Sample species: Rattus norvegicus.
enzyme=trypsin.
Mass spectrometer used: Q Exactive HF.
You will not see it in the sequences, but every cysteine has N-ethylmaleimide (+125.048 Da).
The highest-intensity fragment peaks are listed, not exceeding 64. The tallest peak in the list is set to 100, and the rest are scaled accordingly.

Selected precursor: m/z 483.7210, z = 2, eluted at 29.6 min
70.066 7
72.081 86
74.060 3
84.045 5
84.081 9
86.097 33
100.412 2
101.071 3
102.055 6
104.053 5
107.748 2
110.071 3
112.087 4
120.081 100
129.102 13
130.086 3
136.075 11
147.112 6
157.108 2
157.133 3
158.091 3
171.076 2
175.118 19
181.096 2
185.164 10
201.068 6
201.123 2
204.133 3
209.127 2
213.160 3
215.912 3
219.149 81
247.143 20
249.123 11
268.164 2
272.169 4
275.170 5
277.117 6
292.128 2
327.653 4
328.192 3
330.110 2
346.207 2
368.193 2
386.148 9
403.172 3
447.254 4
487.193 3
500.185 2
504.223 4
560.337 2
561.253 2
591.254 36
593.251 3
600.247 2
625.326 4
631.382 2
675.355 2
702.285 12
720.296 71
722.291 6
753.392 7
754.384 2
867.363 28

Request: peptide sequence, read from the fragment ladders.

Precursor at m/z 483.7210 and 2+, hence neutral mass 965.427 Da.

y series from the C-terminal end, starting value H2O + H+ (19.018):
y1 175.118: +156.100 = R
y2 403.172: +228.054 = C(+125.05)
y3 504.223: +101.051 = T
y4 591.254: +87.031 = S
y5 720.296: +129.042 = E
y6 867.363: +147.067 = F
What is left from the last y ion to MH+: 99.07 = V

The matched peptide reads VFESTCR and has a calculated mass of 965.428 Da.

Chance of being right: 99%
Ion assignments: y1 (175.12), y2 (403.17), y3 (504.22), y4 (591.25), y5 (720.30), y6 (867.36), b2 (247.14), y1-H2O (157.11), y1-NH3 (158.09), y2-NH3 (386.15), y3-NH3 (487.19), y5-H2O (702.29), a2 (219.15), int. FE-CO (249.12), int. FE (277.12), int. TC (330.11), Imm-V (72.08), Imm-T (74.06), Imm-E-H2O (84.05), Imm-E (102.06), Imm-R-NH3 (112.09), Imm-F (120.08)
Likely also present: QMKNDMAALTAAGK, charge 3, m/z 483.91; its peaks: y1 (147.11), y2 (204.13), y3 (275.17), y4 (346.21), y5 (447.25), y6 (560.34)